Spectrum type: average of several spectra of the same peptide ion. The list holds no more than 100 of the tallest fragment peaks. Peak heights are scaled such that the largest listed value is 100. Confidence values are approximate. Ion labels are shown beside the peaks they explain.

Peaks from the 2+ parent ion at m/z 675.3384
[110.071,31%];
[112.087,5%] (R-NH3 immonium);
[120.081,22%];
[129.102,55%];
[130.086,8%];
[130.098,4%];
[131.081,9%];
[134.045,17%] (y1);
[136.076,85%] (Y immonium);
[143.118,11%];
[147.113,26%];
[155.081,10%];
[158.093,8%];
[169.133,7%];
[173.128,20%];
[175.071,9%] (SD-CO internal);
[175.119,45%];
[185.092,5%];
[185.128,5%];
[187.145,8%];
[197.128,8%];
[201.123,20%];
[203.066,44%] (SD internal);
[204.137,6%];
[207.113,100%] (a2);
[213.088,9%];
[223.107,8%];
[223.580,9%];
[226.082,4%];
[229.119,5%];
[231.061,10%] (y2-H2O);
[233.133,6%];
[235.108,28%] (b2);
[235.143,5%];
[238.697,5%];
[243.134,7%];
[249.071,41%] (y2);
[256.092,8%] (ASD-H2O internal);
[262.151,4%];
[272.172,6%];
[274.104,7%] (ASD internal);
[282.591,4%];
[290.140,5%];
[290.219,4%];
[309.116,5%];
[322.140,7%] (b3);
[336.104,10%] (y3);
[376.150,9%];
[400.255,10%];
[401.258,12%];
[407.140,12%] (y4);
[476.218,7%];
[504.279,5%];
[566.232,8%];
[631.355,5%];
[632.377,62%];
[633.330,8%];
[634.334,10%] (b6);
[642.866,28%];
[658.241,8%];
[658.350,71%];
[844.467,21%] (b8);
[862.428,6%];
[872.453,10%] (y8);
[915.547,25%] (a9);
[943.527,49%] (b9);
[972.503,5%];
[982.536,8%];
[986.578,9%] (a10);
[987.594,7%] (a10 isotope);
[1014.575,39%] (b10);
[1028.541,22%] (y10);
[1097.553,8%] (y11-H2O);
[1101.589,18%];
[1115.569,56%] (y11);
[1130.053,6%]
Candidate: AYSGVRPLVASDD
Confidence: secure, 99%
Other contenders: -
Mods: none; Share of listed intensity explained: 49%; Protein: Anaerobic glycerol-3-phosphate dehydrogenase subunit A (glpA, P0A9C0); Taxon: Escherichia coli; Order taken from the database: A1-Y2, G4-V5, P7-L8

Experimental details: The biological material was derived from Escherichia coli. Note that fragmentation was by HCD.